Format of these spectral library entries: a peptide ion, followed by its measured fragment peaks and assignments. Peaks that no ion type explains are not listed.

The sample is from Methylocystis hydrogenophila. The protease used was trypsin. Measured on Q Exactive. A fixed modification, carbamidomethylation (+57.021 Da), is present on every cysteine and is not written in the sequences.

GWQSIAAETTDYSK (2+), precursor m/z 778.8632
129.102, 100 y(1)-H2O
130.086, 46 y(1)-NH3
136.076, 56 imm. Y
147.113, 83 y(1)
159.092, 219 imm. W
198.087, 176 int(QS-H2O)
216.097, 96 int(QS)
216.113, 252 a(2)
234.145, 175 y(2)
244.108, 520 b(2)
311.171, 91 int(QSI-H2O)
315.145, 83 int(WQ)
329.181, 38 int(QSI)
372.167, 201 b(3)
397.208, 354 y(3)
441.188, 335 b(4)-H2O
459.199, 186 b(4)
512.235, 253 y(4)
554.274, 91 b(5)-H2O
613.283, 176 y(5)
625.309, 37 b(6)-H2O
643.315, 31 b(6)
648.309, 141 y(12)-H2O++
714.331, 304 y(6)
825.357, 53 y(7)-H2O
843.373, 212 y(7)
896.404, 42 y(8)-H2O
914.409, 494 y(8)
967.438, 75 y(9)-H2O
985.446, 999 y(9)
1098.532, 221 y(10)
1167.543, 45 y(11)-H2O
1185.564, 459 y(11)
1296.607, 70 y(12)-NH3
1313.622, 65 y(12)
P(correct): 0.99

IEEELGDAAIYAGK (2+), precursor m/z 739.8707
102.055, 91 imm. E
129.103, 52 y(1)-H2O
147.113, 60 y(1)
186.123, 49 y(2)-H2O
204.134, 246 y(2)
215.139, 735 a(2)
231.098, 101 int(EE-CO)
241.082, 180 int(EE-H2O)
243.134, 931 b(2)
256.165, 29 int(AAI)
259.093, 300 int(EE)
275.171, 260 y(3)
286.139, 36 int(LGD)
315.129, 83 int(GDAA)
354.166, 87 b(3)-H2O
370.125, 122 int(EEE-H2O)
372.177, 398 b(3)
388.135, 195 int(EEE)
438.235, 623 y(4)
473.225, 79 a(4)
483.209, 59 b(4)-H2O
501.219, 274 b(4)
551.319, 186 y(5)
586.307, 64 a(5)
614.301, 28 b(5)
622.356, 167 y(6)
693.392, 224 y(7)
808.421, 184 y(8)
865.441, 999 y(9)
928.422, 39 b(9)
978.524, 436 y(10)
1089.550, 35 y(11)-H2O
1107.566, 221 y(11)
1218.601, 72 y(12)-H2O
1236.612, 400 y(12)
1365.655, 81 y(13)
P(correct): 0.99

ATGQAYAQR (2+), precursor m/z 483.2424
74.061, 123 imm. T
84.045, 257 imm. Q-NH3
101.071, 817 imm. Q
136.076, 72 imm. Y
145.097, 716 a(2)
155.081, 181 b(2)-H2O
158.093, 73 y(1)-NH3
173.092, 560 b(2)
175.119, 455 y(1)
212.103, 152 b(3)-H2O
257.123, 73 int(GQA)
286.151, 74 y(2)-NH3
287.133, 140 int(TGQ)
303.178, 117 y(2)
340.162, 61 b(4)-H2O
358.170, 98 b(4)
374.214, 371 y(3)
537.278, 760 y(4)
608.316, 999 y(5)
719.351, 56 y(6)-NH3
736.369, 152 y(6)
776.369, 130 y(7)-NH3
793.395, 885 y(7)
P(correct): 0.99